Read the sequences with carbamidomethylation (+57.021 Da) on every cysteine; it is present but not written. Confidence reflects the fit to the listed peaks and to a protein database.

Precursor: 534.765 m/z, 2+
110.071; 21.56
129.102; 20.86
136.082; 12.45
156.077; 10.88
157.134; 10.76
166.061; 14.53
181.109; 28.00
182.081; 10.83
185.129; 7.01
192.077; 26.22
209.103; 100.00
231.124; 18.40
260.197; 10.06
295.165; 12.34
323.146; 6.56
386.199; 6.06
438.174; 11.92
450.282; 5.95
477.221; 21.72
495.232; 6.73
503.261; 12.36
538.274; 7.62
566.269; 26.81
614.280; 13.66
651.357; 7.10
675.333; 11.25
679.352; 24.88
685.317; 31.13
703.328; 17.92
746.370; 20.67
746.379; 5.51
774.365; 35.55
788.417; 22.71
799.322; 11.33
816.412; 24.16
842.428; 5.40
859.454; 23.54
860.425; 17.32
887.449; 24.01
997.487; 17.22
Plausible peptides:
#1 AHNDKHALY - secure
Formula: C47H69N15O14; Monoisotopic mass: 1067.5148 Da; Cleavages seen: 8 of 8; Organism: Caenorhabditis elegans; Residues the ladder does not order: none
Fragment annotation:
m/z 182.081: y1 +Y
m/z 295.165: y2 +L
m/z 503.261: y4 +HA
m/z 746.379: y6 +DK
m/z 860.425: y7 +N
m/z 997.487: y8 +H
m/z 209.103: b2 +AH
m/z 323.146: b3 +N
m/z 438.174: b4 +D
m/z 566.269: b5 +K
m/z 703.328: b6 +H
m/z 774.365: b7 +A
m/z 887.449: b8 +L
m/z 685.317: b6-H2O
m/z 181.109: a2
m/z 538.274: a5
m/z 675.333: a6
m/z 746.370: a7
m/z 859.454: a8
m/z 157.134: int AL-CO
m/z 185.129: int AL
m/z 450.282: int KHAL
m/z 495.232: int HNDK
m/z 110.071: Imm-H

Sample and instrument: Organism: Caenorhabditis elegans. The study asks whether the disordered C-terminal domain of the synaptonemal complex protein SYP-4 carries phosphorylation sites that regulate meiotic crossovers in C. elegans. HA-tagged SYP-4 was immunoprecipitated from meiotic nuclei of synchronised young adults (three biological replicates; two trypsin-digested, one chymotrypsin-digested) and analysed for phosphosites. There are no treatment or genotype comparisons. Sample details: strain: syp-4::ha(ie29); gfp::cosa-1(meIs8); genotype: HA-tagged SYP-4, GFP-tagged COSA-1; material: meiotic nuclei from germline; time: young adult (48 hours after L1); medium: peptone-enriched nematode growth medium with E. coli OP50; treatment: bait: anti-HA antibody (SYP-4::HA); extract: anti-HA immunoprecipitation, in-gel digestion. Enzymatic digestion was performed using chymotrypsin.